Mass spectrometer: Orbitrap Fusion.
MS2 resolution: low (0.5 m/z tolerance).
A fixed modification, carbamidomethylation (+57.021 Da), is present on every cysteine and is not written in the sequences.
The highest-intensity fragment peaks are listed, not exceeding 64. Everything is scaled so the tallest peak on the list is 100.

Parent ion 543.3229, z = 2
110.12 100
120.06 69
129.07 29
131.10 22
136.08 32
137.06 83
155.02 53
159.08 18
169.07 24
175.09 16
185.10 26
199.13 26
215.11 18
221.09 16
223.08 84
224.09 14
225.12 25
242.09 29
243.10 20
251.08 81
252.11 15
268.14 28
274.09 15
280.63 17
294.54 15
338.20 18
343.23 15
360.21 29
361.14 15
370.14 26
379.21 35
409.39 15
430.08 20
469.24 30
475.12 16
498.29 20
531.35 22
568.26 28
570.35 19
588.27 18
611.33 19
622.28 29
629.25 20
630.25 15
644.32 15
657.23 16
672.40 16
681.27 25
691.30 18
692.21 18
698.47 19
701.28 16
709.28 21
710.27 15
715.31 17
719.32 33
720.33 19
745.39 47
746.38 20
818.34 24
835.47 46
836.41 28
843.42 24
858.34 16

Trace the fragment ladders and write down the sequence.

Neutral mass 1084.631 Da (precursor m/z 543.3229, 2+).

y series | from C-terminus | start H2O + H+ (19.018):
y 155.02: +136.00 = a stretch of undetermined residues
y 268.14: +113.12 = L/I
y 498.29: +230.15 = possibly D + D, or E + T, or M + V (order not shown)
y 611.33: +113.04 = L/I
y 698.47: +87.14 = S
y 835.47: +137.00 = H
The whole peptide (MH+) lies 250.17 above the last y ion, matching possibly H + L/I, or S + Y (order not shown)

Beginning at a proton (1.007), read the b ions from the N-terminus:
b2 251.08: +250.07 = possibly H + L/I, or S + Y (order not shown)
b4 475.12: +224.04 = possibly H + S (order not shown)
b5 588.27: +113.15 = L/I
b6 719.32: +131.05 = M
b7 818.34: +99.02 = V
End of the b ladder to MH+ - H2O: 249.29 = a stretch of undetermined residues

Sequence with mass gaps: [250.07]HSLMVL[136.00]. I and L are not distinguished.

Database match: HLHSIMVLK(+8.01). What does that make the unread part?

- HL: calculated 250.143, observed 250.07
- K(+8.01): calculated 136.109, observed 136.00
Whole peptide: calculated 1084.631 Da, measured 1084.631.

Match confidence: 99%
Assignments: 137.06 y1-H2O | 155.02 y1 | 223.08 a2 | 251.08 b2 | 268.14 y2 | 360.21 a3 or b6^2 | 370.14 b3-H2O | 475.12 b4 | 498.29 y4 | 570.35 b5-H2O | 588.27 b5 | 611.33 y5 | 698.47 y6 | 701.28 b6-H2O | 719.32 b6 | 720.33 b6+i | 818.34 b7 | 835.47 y7 | 836.41 y7+i